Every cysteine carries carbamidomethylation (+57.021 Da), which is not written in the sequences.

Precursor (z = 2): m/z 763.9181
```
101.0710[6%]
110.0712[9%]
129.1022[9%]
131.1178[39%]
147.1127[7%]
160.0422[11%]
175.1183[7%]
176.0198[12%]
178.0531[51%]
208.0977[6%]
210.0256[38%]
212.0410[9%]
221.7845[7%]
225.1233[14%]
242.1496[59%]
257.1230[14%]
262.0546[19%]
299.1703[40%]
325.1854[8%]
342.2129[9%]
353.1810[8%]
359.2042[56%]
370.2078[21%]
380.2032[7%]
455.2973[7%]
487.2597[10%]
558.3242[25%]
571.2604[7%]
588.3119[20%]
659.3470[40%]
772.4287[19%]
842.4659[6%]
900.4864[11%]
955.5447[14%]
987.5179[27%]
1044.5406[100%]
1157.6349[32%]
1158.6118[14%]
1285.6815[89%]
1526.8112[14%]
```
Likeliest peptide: LQGALGSQIATQPSR
Conf.: 99%
Modified residues: none; Elemental formula: C64H111N21O22; Explained intensity: 61%; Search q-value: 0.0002; Order not fixed by the main ion series: L1-Q2, P13-S14
Peak labels:
```
101.0710[6%] [Q immonium]
110.0712[9%] [?]
129.1022[9%] [?]
131.1178[39%] [?]
147.1127[7%] [?]
160.0422[11%] [?]
175.1183[7%] [y1]
176.0198[12%] [?]
178.0531[51%] [?]
208.0977[6%] [?]
210.0256[38%] [?]
212.0410[9%] [?]
221.7845[7%] [?]
225.1233[14%] [b2-NH3]
242.1496[59%] [b2]
257.1230[14%] [int QGA]
262.0546[19%] [?]
299.1703[40%] [b3]
325.1854[8%] [?]
342.2129[9%] [a4]
353.1810[8%] [b4-NH3]
359.2042[56%] [y3]
370.2078[21%] [b4]
380.2032[7%] [?]
455.2973[7%] [?]
487.2597[10%] [y4]
558.3242[25%] [?]
571.2604[7%] [?]
588.3119[20%] [y5]
659.3470[40%] [y6]
772.4287[19%] [y7]
842.4659[6%] [?]
900.4864[11%] [y8]
955.5447[14%] [?]
987.5179[27%] [y9]
1044.5406[100%] [y10]
1157.6349[32%] [?]
1158.6118[14%] [?]
1285.6815[89%] [y13]
1526.8112[14%] [?]
```

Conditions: The protein sample was treated with trypsin for digestion. Source instrument: Orbitrap Fusion. Fragments with a clear isotope pattern were recalculated as singly charged ions.